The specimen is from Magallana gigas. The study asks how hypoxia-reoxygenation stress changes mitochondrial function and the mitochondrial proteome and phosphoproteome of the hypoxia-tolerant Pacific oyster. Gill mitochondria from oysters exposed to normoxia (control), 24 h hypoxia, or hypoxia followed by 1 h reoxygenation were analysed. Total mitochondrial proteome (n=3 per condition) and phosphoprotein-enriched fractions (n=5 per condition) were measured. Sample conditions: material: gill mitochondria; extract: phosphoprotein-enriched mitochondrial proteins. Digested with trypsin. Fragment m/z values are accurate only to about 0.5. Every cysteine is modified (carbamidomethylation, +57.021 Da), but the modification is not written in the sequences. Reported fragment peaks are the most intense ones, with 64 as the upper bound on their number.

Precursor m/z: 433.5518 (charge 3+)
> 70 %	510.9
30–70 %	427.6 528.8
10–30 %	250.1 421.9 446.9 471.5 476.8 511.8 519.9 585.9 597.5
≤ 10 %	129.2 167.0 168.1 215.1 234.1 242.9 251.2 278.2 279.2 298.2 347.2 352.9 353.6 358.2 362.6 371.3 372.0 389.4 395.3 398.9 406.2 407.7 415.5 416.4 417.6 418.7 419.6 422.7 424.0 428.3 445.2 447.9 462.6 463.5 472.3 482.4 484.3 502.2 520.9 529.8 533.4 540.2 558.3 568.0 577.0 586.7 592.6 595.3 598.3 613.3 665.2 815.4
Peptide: (pyro)-QMDSLKEHLSK [0.99]
Mods: cyclisation to pyroglutamate on the N-terminus
Molecular formula: C55H91N15O19S
Calculated mass: 1297.6336 Da
Error: -0.1 ppm
Matched intensity: 26%
Cleavages seen: 8 of 10
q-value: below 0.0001
Measured neutral mass: 1297.634 Da
Residues whose order the peaks leave open: Q1-M2, S10-K11
Identified fragments: 215.1 = a2, 234.1 = y2, 347.2 = y3, 358.2 = b3, 371.3 = y6++, 445.2 = b4, 462.6 = y8-H2O++ or y8-NH3++, 471.5 = y8++, 476.8 = b8++, 484.3 = y4, 519.9 = y9-H2O++, 528.8 = y9++, 533.4 = b9++, 558.3 = b5, 613.3 = y5, 815.4 = b7